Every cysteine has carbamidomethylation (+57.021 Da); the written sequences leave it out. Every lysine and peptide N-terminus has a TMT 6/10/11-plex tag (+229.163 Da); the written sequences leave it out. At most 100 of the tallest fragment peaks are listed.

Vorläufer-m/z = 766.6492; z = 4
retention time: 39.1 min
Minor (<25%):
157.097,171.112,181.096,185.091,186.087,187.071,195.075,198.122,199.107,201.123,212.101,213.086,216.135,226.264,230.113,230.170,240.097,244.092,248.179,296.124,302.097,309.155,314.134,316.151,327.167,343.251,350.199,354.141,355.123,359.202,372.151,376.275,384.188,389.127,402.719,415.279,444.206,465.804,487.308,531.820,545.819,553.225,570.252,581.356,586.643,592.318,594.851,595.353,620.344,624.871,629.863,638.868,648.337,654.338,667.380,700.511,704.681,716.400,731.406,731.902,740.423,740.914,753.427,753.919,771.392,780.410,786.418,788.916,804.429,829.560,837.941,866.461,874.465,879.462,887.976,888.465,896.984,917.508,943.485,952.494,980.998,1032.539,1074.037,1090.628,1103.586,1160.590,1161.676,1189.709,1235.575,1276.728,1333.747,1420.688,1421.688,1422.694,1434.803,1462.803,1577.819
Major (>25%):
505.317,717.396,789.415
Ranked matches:
#1 LKETCVSGEDPTQGADLSPDEK	almost certain, 99%
Mods: only the fixed ones
Calculated monoisotopic mass: 3062.5686 Da
Matched intensity: 86%
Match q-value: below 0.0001
Source protein: A-kinase anchor protein 12 (AKAP12, Q02952)
Position in protein: 466-487
Organism: Homo sapiens
Residues whose order the peaks leave open: none
Identified fragments:
  789.415 b10++
  717.396 y4
  505.317 y2
  804.429 y5
  731.902 b9++
  359.202 y4++
  620.344 y3
  638.868 b7++
  595.353 b6++
  230.170 whole tag
  376.275 y1
  879.462 b12-H2O++
  545.819 b5++
  780.410 b10-H2O++
  667.380 b8++
  1577.819 b10
  888.465 b12++
  201.123 int LS
  181.096 int PT-H2O
  171.112 int PT-CO
  213.086 int DP
  185.091 int SP
  1032.539 y7
  917.508 y6
  372.151 int QGAD
  837.941 b11++
  1074.037 b16++
  1462.803 b9
  570.252 int PTQGAD
  199.107 int PT
  327.167 int PTQ
  1189.709 b6
  402.719 y5++
  186.087 int QG
  309.155 int PTQ-H2O
  487.308 y2-H2O
  244.092 int GAD
  465.804 b4++
  296.124 int DPT-H2O
  415.279 b3++
  1160.590 y9
  1090.628 b5
  629.863 b7-H2O++
  829.560 b3
  187.071 int GE
  384.188 int PTQG
  1276.728 b7
  350.199 y4-H2O++
  389.127 int SGED
  230.113 int TQ
  157.097 int SP-CO
  316.151 int DLS
  980.998 b14++
  314.134 int DPT
  343.251 b1
  212.101 int TQ-H2O
  943.485 b13-H2O++
  952.494 b13++
  1333.747 b8
  700.511 b2
  302.097 int GED
  786.418 y5-H2O
  1434.803 a9

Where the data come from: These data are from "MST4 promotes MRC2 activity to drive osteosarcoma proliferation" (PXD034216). organism=Homo sapiens. Peptides were generated by digestion with trypsin. Measured on Orbitrap Fusion (HCD).